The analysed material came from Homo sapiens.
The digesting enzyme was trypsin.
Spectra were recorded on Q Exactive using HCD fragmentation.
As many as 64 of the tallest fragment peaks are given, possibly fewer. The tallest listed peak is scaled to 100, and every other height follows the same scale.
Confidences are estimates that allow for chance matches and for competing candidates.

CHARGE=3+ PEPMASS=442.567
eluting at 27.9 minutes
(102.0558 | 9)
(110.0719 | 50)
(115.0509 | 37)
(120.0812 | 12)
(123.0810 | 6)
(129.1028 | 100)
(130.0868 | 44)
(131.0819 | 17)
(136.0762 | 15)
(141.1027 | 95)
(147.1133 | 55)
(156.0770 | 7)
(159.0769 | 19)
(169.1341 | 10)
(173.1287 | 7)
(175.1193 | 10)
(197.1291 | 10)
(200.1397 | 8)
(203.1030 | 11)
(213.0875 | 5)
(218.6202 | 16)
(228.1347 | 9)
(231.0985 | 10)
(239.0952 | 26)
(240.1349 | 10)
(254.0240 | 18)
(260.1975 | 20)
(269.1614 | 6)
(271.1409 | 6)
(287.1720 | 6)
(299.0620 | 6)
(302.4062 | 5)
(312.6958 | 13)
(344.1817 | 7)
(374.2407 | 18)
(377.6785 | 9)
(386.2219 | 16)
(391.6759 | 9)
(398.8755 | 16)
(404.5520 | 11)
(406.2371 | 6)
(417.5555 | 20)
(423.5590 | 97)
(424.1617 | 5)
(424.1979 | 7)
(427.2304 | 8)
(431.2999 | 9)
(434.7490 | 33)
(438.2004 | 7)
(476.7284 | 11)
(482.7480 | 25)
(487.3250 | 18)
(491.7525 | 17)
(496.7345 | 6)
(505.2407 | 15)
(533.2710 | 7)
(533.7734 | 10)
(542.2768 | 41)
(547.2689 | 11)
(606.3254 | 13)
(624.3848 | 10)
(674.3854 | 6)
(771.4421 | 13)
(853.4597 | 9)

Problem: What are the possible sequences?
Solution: K[+114.0429]TENDHINLK, confident

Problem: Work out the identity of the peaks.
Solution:
Imm-E: 102.0558
Imm-H: 110.0719
y1-H2O: 129.1028
y1-NH3: 130.0868
y1: 147.1133
y2: 260.1975
y5^2: 312.6958
y3: 374.2407
y7^2: 427.2304
b7^2: 476.7284
y8-H2O^2: 482.7480
y4: 487.3250
y8^2: 491.7525
y9-H2O^2: 533.2710
y9^2: 542.2768
y5: 624.3848
y7: 853.4597